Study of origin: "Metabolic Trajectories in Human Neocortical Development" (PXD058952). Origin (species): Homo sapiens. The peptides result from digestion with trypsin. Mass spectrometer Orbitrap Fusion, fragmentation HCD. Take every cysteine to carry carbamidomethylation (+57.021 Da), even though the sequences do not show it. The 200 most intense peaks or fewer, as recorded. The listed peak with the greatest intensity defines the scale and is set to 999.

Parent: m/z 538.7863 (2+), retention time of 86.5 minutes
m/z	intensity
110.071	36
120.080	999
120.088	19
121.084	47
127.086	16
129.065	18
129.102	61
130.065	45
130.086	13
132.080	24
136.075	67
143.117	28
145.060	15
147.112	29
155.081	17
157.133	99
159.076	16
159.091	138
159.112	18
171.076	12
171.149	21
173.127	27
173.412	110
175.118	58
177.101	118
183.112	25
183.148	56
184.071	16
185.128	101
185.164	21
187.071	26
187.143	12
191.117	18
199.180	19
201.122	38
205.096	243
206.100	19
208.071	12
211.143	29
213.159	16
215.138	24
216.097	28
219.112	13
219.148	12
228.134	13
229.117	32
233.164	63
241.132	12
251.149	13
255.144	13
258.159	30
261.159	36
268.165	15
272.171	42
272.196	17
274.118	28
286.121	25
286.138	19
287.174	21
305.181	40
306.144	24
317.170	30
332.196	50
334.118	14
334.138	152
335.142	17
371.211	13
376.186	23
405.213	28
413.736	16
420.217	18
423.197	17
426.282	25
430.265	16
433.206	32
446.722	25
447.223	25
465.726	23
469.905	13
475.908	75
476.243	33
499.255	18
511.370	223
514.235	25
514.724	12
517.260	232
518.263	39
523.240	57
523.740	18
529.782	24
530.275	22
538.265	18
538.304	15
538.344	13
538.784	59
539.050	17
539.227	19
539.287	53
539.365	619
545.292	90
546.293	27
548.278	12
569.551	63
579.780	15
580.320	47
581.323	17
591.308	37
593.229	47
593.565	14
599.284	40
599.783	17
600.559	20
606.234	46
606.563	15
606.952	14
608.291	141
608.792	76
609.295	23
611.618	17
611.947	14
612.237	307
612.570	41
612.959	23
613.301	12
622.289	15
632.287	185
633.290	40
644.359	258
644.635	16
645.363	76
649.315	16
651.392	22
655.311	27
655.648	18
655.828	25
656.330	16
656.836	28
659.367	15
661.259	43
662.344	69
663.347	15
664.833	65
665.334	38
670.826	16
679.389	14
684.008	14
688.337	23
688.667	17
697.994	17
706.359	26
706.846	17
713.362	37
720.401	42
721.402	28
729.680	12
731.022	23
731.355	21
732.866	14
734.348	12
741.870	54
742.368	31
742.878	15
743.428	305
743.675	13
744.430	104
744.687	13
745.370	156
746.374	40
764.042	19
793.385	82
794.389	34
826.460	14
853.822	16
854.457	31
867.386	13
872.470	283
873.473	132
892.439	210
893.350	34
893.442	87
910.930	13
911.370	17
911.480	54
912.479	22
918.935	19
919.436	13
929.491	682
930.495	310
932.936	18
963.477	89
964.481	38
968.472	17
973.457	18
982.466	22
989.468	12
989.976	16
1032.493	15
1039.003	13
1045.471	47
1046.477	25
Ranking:
1) LAFLDPDTGK - 99%
Modifications: none
Chemical formula: C49H77N11O16
Calculated mass: 1075.5550 Da
Mass error: +2.9 ppm
Explained intensity: 26%
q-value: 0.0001
Protein: PH-interacting protein (PHIP, Q8WWQ0)
Measured neutral mass: 1075.558 Da
Fragment ions: 120.080 F immonium; 517.260 y5; 892.439 y8; 632.287 y6; 745.370 y7; 185.128 b2; 157.133 a2; 963.477 y9; 893.442 y8 iso1; 129.102 y1-H2O; 538.784 p²⁺; 539.287 p²⁺ iso1; 332.196 b3; 121.084 F immonium iso1; 746.374 y7 iso1; 305.181 y3; 633.290 y6 iso1; 518.263 y5 iso1; 964.481 y9 iso1; 147.112 y1; 447.223 internal AFLD; 446.722 y8²⁺; 529.782 p-H2O²⁺; 376.186 internal FLD; 530.275 p-NH3²⁺; 287.174 y3-H2O; 130.086 y1-NH3